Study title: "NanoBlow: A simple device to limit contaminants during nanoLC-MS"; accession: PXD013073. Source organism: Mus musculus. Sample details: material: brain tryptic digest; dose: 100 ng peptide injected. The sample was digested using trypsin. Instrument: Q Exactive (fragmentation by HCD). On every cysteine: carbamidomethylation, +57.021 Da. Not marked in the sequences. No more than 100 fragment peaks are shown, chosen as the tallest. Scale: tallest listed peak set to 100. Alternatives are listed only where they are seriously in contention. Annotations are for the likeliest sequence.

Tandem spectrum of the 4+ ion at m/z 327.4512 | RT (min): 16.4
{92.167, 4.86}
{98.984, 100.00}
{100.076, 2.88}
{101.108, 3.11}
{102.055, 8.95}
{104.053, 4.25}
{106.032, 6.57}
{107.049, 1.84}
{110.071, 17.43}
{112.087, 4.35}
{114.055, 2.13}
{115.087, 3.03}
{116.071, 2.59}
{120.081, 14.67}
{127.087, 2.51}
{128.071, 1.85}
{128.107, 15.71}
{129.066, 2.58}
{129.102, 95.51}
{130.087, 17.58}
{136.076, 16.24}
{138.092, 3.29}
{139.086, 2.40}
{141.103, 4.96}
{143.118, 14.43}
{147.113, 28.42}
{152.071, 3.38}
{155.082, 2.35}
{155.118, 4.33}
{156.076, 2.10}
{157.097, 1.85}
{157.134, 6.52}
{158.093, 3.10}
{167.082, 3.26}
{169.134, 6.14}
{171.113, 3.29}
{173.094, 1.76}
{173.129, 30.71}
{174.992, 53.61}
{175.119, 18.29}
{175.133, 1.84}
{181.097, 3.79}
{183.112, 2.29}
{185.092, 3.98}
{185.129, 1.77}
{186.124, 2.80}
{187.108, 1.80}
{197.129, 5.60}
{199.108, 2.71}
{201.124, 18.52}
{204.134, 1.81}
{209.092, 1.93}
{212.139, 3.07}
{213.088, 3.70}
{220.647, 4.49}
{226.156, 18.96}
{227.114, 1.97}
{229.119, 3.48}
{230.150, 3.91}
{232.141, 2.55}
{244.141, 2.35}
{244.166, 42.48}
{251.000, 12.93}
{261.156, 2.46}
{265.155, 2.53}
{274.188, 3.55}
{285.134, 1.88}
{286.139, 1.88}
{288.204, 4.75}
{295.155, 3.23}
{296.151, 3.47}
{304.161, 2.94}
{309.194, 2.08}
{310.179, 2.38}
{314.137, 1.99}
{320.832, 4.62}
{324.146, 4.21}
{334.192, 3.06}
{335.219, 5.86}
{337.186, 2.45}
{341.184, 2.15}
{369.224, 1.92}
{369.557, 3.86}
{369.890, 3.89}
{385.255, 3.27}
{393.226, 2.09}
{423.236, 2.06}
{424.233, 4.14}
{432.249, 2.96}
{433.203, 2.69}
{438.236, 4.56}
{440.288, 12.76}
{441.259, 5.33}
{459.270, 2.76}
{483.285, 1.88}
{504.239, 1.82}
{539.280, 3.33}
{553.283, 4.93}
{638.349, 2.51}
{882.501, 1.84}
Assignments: 147.11 = y(1) +K, 244.17 = y(2) +P, 440.29 = y(4) +PV, 220.65 = y(4)^2, 335.22 = y(6)^2 +TK, 441.26 = y(8)^2 +PD, 369.56 = y(10)^3 +PK, 201.12 = b(2) +VT, 638.35 = b(6), 129.10 = y(1)-H2O, 130.09 = y(1)-NH3, 226.16 = y(2)-H2O, 432.25 = y(8)-H2O^2, 183.11 = b(2)-H2O, 173.13 = a(2), 314.14 = int. PDT, 341.18 = int. KPD, 438.24 = int. PKPD, 539.28 = int. PKPDT, 101.11 = imm K, 369.89 = y(10)^3 M+1
Likeliest peptide: VTPKPDTKPVPK, 0.99
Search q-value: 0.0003 | Protein match: Protein piccolo (Pclo, Q9QYX7)